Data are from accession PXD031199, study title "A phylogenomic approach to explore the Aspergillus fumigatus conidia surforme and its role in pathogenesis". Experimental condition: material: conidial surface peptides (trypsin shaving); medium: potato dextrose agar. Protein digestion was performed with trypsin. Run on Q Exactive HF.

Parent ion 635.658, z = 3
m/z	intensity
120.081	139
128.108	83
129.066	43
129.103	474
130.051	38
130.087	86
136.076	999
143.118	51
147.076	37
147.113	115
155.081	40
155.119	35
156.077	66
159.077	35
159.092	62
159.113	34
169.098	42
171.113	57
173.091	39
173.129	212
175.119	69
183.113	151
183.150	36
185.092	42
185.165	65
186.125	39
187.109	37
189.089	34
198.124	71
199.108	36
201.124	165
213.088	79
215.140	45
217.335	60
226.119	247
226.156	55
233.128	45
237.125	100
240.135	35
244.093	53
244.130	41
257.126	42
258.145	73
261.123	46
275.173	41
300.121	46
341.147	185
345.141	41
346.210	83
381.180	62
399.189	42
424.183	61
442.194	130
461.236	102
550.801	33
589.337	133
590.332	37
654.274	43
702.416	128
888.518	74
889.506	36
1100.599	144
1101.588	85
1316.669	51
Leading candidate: VTYPQDTPDSVIKDAQK (99%)
Formula: C83H133N21O30
Matched intensity: 74%
Backbone bonds with an ion: 10 of 16
Measured neutral mass: 1903.952 Da
Residues the ladder does not order: V1-T2, Y3-P4, D6-T7, P8-D9, S10-V11, K13-D14
Interpreted peaks:
- 147.113: y1+ +K
- 275.173: y2+ +Q
- 346.210: y3+ +A
- 589.337: y5+ +KD
- 702.416: y6+ +I
- 888.518: y8+ +SV
- 1100.599: y10+ +PD
- 550.801: y10++
- 1316.669: y12+ +DT
- 201.124: b2+ +VT
- 461.236: b4+ +YP
- 129.103: y1-H2O+
- 130.087: y1-NH3+
- 258.145: y2-NH3+
- 183.113: b2-H2O+
- 173.129: a2+
- 159.113: internal SV-CO
- 169.098: internal SV-H2O
- 171.113: internal TP-CO
- 185.092: internal PD-CO
- 187.109: internal SV
- 198.124: internal PQ-CO
- 199.108: internal TP
- 213.088: internal PD
- 226.119: internal PQ
- 233.128: internal YP-CO
- 244.093: internal QD
- 244.130: internal KD
- 261.123: internal YP
- 300.121: internal PDS
- 341.147: internal PQD
- 345.141: internal QDT
- 399.189: internal PDSV
- 442.194: internal PQDT
- 654.274: internal PQDTPD
- 136.076: imm(Y)